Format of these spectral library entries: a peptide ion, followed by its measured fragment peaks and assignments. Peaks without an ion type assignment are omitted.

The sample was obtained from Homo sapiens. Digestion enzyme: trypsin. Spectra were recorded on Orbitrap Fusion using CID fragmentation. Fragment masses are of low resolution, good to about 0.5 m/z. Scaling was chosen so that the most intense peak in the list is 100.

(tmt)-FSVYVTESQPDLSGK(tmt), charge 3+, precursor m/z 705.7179
376.4	8	y1
423.6	79	y6^2+
433.4	33	y2
434.4	8	y2 iso1
446.2	5	b2-H2O
464.1	11	b2
519.4	41	b7-H2O^2+
520.3	50	y3
521.4	11	y3 iso1
528.6	19	b7^2+
563.2	25	b3
572.2	39	b8^2+
626.7	6	b9-H2O^2+
633.5	9	y4
726.3	12	b4
748.4	7	y5
825.3	29	b5
842.3	38	b13^2+
845.4	100	y6
846.5	58	y6 iso1
926.3	10	b6
1055.3	10	b7
1056.3	8	b7 iso1
1270.4	29	b9
1271.4	25	b9 iso1
How sure: very strong

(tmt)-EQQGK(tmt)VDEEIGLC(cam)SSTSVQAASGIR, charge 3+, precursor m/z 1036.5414
622.3	75	b7^2+
672.4	32	b4
687.3	22	b8^2+
751.4	100	b9^2+
808.3	45	b10^2+
836.3	88	b11^2+
888.3	27	y9
893.3	41	b12^2+
973.1	61	b13^2+
1012.4	22	b5-NH3
1194.5	19	b18-H2O^2+
1203.5	23	b18^2+
1247.6	24	y22^2+
1303.2	27	b20^2+
1323.5	43	y13
1324.5	37	y13 iso1
1467.4	46	b24^2+
1493.8	46	y15
1494.8	53	y15 iso1
How sure: very strong

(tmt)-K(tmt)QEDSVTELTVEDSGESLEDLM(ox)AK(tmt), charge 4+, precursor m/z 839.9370
376.4	52	y1
447.5	68	y2
448.5	12	y2 iso1
573.7	34	b6^2+
594.5	65	y3
595.5	12	y3 iso1
624.2	14	b7^2+
688.7	55	b8^2+
707.5	24	y4
745.2	92	b9^2+
795.6	90	b10^2+
822.4	64	y5
845.4	100	b11^2+
909.7	91	b12^2+
1039.3	29	b15^2+
1103.8	75	b16^2+
1147.5	46	b17^2+
1194.9	14	b18-H2O^2+
1204.1	42	b18^2+
How sure: very strong

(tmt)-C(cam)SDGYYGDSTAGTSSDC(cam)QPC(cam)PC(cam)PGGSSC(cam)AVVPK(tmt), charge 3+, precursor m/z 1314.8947
473.3	100	y2
474.3	30	y2 iso1
572.3	31	y3
573.4	9	y3 iso1
644.5	22	y11^2+
812.3	10	b5
901.5	73	y15^2+
902.5	44	y6
1045.5	7	y17^2+
1146.9	24	y19^2+
1190.6	35	y10
1269.2	34	y22^2+
1287.5	14	y11
1335.4	7	b10
1406.5	37	b11
1407.5	36	b11 iso1
1485.0	18	y27^2+
1544.9	6	y13
1545.8	6	y13 iso1
1564.7	15	b13
1651.8	10	b14
1652.8	8	b14 iso1
How sure: very strong

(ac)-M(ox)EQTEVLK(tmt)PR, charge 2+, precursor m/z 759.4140
272.3	39	y2
421.6	69	y5^2+
600.6	100	y8^2+
629.6	85	y3
665.1	94	y9^2+
742.6	97	y4
750.5	47	precursor-H2O^2+
841.7	84	y5
970.5	66	y6
1071.6	79	y7
1182.6	76	y8-NH3
1246.7	76	b8
How sure: very strong